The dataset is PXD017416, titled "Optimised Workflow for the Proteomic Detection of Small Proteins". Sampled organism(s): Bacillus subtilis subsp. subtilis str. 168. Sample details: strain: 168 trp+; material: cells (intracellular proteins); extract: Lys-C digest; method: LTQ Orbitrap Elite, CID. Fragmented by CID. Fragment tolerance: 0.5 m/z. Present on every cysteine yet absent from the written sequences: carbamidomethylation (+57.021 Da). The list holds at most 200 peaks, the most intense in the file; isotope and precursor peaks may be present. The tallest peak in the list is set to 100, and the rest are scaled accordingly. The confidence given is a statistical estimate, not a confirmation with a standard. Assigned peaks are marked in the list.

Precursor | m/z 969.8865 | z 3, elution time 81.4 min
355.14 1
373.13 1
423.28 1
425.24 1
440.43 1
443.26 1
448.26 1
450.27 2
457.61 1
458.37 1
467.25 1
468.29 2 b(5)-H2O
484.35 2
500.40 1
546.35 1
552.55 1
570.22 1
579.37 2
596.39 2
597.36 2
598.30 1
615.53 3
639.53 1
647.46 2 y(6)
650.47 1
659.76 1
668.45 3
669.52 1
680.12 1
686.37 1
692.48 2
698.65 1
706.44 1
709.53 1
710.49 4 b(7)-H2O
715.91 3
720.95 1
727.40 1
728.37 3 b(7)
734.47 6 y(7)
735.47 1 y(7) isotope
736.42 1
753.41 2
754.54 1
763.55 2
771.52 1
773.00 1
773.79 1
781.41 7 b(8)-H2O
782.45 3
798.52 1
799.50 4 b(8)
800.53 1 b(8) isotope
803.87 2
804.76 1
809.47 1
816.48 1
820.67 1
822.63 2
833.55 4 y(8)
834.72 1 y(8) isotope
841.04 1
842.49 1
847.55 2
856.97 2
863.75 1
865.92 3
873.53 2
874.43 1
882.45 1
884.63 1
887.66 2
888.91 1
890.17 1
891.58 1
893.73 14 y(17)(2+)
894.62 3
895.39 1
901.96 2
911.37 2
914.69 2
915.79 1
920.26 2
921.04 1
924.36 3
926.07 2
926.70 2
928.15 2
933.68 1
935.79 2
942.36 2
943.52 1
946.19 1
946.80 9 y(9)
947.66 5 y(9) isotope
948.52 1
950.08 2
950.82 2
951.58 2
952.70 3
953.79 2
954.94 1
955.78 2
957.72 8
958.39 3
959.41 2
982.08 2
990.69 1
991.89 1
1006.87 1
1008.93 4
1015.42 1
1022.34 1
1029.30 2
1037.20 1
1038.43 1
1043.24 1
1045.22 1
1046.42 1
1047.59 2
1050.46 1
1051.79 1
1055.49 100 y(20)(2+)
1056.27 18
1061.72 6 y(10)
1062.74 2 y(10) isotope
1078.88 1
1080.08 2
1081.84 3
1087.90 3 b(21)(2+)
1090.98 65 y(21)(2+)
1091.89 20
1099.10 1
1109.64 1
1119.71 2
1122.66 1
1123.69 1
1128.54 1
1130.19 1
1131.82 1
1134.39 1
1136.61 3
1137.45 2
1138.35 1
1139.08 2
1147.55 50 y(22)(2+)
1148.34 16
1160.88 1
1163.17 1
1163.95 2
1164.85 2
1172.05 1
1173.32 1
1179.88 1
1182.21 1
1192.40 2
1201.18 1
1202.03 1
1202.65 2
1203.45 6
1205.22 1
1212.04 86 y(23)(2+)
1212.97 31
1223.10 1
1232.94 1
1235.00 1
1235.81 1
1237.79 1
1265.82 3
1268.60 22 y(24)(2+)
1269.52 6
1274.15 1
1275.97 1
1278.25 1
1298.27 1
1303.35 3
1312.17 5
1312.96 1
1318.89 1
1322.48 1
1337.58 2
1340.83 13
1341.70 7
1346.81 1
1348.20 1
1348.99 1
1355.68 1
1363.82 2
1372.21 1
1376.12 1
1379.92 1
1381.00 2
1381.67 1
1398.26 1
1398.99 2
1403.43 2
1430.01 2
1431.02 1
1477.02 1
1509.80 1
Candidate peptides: {"LN[+0.9840]GSIELAPLIGLADRIVDIVSTGQTLK": "70%", "none of these": "30%"}
Neutral mass: 2906.638 Da